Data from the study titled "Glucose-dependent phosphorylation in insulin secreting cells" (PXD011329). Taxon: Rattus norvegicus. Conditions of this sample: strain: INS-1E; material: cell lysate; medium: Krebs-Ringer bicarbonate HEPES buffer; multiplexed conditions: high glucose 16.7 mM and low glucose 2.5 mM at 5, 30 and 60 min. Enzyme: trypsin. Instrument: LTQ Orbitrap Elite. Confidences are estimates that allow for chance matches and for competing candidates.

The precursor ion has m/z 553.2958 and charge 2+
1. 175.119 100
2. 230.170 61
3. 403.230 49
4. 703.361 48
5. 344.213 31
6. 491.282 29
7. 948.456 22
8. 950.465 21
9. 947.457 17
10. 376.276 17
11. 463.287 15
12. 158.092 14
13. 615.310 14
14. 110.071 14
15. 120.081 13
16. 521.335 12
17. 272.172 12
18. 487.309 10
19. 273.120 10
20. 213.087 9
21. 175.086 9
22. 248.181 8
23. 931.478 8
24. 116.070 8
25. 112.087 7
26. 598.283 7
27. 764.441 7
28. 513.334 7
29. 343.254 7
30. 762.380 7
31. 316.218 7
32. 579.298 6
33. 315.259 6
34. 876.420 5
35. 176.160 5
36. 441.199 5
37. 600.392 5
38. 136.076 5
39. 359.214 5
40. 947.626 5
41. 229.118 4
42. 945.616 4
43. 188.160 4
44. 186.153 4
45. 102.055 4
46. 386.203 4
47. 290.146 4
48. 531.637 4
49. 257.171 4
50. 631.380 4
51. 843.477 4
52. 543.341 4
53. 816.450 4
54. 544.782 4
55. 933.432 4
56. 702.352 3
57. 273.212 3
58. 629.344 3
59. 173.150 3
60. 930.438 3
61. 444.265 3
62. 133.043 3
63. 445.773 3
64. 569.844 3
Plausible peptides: {"[+229.1629]-NFPDLDR": 0.98}
Modifications: a TMT 6/10/11-plex tag on the N-terminus | Intensity explained: 62% | Cleavages seen: 5 of 6 | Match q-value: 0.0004 | From protein: Carboxypeptidase E (Cpe, P15087) | Residues: 190-196 | Organism: Rattus norvegicus | Order not fixed by the main ion series: P3-D4
Labelled peaks: y1 175.119, whole tag 230.170, y3 403.230, b4 703.361, b1 344.213, b2 491.282, a2 463.287, y1-NH3 158.092, y5 615.310, immonium F 120.081, y2-NH3 273.120, int. PD 213.087, b6 931.478, immonium R-NH3 112.087, y5-NH3 598.283, y6 762.380, a1 316.218, int. PDLD 441.199, int. DL 229.118, y3-NH3 386.203, y2 290.146, b5 816.450, p-NH3++ 544.782